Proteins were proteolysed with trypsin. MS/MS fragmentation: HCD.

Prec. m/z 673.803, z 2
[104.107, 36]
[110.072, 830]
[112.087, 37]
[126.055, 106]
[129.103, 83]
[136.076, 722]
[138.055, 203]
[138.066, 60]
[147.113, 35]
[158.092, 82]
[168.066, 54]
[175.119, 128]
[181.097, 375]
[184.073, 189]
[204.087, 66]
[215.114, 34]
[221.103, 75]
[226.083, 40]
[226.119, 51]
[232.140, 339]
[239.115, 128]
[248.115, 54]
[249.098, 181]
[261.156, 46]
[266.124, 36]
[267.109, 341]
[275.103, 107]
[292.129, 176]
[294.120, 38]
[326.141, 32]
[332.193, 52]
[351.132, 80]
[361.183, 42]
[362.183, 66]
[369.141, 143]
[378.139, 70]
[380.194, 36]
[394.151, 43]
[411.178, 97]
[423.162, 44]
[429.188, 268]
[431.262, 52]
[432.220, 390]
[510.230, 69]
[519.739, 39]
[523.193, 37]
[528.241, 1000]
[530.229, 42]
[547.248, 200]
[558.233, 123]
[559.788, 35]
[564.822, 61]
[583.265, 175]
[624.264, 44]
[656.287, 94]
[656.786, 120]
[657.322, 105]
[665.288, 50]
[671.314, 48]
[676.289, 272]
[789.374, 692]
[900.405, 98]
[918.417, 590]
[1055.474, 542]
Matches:
1. YQHELEDAEGR, probability 0.99
Mods: none
Calculated mass: 1345.5899 Da
Explained intensity: 75%
Bond coverage: 9 of 10
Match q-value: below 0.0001
Precursor neutral mass: 1345.591 Da
Order not fixed by the main ion series: Y1-Q2
Labelled peaks:
[104.107, 36] (none)
[110.072, 830] (H immonium)
[112.087, 37] (R-NH3 immonium)
[126.055, 106] (none)
[129.103, 83] (none)
[136.076, 722] (Y immonium)
[138.055, 203] (none)
[138.066, 60] (none)
[147.113, 35] (none)
[158.092, 82] (y1-NH3)
[168.066, 54] (none)
[175.119, 128] (y1)
[181.097, 375] (none)
[184.073, 189] (none)
[204.087, 66] (none)
[215.114, 34] (y2-NH3)
[221.103, 75] (none)
[226.083, 40] (none)
[226.119, 51] (none)
[232.140, 339] (y2)
[239.115, 128] (int(HE-CO))
[248.115, 54] (none)
[249.098, 181] (int(HE-H2O))
[261.156, 46] (none)
[266.124, 36] (int(QH))
[267.109, 341] (int(HE))
[275.103, 107] (b2-NH3)
[292.129, 176] (b2)
[294.120, 38] (none)
[326.141, 32] (none)
[332.193, 52] (none)
[351.132, 80] (none)
[361.183, 42] (y3)
[362.183, 66] (int(HEL-H2O))
[369.141, 143] (none)
[378.139, 70] (none)
[380.194, 36] (int(HEL))
[394.151, 43] (none)
[411.178, 97] (b3-H2O)
[423.162, 44] (none)
[429.188, 268] (b3)
[431.262, 52] (none)
[432.220, 390] (y4)
[510.230, 69] (none)
[519.739, 39] (none)
[523.193, 37] (none)
[528.241, 1000] (y9²⁺)
[530.229, 42] (none)
[547.248, 200] (y5)
[558.233, 123] (b4)
[559.788, 35] (none)
[564.822, 61] (none)
[583.265, 175] (y10-H2O²⁺)
[624.264, 44] (none)
[656.287, 94] (none)
[656.786, 120] (none)
[657.322, 105] (none)
[665.288, 50] (parent-NH3²⁺)
[671.314, 48] (b5)
[676.289, 272] (y6)
[789.374, 692] (y7)
[900.405, 98] (y8-H2O)
[918.417, 590] (y8)
[1055.474, 542] (y9)